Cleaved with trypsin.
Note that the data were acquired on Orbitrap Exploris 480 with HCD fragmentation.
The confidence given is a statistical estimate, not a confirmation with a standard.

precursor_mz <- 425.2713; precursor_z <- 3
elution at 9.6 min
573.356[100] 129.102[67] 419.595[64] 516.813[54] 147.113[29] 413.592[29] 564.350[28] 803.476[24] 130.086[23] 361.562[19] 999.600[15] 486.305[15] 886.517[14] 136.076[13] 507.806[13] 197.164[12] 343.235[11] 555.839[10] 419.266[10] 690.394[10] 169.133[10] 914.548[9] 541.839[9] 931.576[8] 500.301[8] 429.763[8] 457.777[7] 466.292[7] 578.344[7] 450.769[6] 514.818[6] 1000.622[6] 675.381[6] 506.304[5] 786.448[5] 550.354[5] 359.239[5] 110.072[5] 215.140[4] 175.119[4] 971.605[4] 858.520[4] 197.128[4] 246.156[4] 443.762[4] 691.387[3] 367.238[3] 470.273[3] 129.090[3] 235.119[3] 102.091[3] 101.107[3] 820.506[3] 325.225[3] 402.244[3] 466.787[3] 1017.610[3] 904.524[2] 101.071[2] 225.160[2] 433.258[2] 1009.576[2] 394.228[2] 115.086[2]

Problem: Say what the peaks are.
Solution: {"101.107": "a1", "129.102": "y1-18", "130.086": "y1-17", "136.076": "immonium Y", "147.113": "y1", "169.133": "internal-PV-28", "197.128": "internal-PV", "225.160": "b2-17", "325.225": "y3-18", "343.235": "y3", "402.244": "b6^2", "419.266": "precursor-18^3", "419.595": "precursor-17^3", "433.258": "internal-IYR", "457.777": "b7-17^2", "466.292": "b7^2", "506.304": "b8-17^2", "507.806": "y8-18^2", "514.818": "b8^2", "516.813": "y8^2", "555.839": "b9-17^2", "564.350": "b9^2", "573.356": "y9^2", "786.448": "b6-17", "803.476": "b6", "914.548": "b7-17", "931.576": "b7"}

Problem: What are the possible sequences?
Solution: KIYRLEKPVK
Estimated confidence: almost certain

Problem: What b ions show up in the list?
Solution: b6, b7, b8 and b9.

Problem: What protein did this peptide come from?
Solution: Glycoside hydrolase family 57 (Amuc_1868, B2UN71), residues 317 to 326.

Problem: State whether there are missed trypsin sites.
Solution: 2 left uncut: after K1 and R4.